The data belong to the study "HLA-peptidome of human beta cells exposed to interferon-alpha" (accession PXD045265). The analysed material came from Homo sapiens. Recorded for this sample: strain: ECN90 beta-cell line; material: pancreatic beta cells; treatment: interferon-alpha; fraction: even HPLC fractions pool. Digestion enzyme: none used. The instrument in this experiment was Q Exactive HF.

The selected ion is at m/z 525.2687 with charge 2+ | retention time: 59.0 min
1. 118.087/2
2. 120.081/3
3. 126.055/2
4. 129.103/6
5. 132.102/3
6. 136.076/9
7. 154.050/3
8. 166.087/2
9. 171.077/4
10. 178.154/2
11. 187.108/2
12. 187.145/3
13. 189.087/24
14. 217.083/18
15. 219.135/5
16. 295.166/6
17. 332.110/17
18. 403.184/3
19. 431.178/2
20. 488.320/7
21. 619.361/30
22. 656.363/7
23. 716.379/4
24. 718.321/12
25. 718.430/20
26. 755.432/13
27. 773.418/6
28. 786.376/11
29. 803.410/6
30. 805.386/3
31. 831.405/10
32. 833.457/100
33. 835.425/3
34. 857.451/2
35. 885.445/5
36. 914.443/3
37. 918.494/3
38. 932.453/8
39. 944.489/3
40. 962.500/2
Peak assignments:
118.087	y1
219.135	y2
488.320	y4
619.361	y5
718.430	y6
833.457	y7
962.500	y8
217.083	b2
332.110	b3
431.178	b4
718.321	b6
831.405	b7
932.453	b8
944.489	y8-H2O
914.443	b8-H2O
189.087	a2
403.184	a4
803.410	a7
First choice: SEDVMRITV
Estimated confidence: 99%
Modified residues: none
Monoisotopic mass: 1048.5223 Da
Precursor mass error: +0.5 ppm
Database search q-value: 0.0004
Protein: Hexokinase-4 (GCK, P35557)
Protein's organism: Homo sapiens
Precursor neutral mass: 1048.523 Da
Order not fixed by the main ion series: none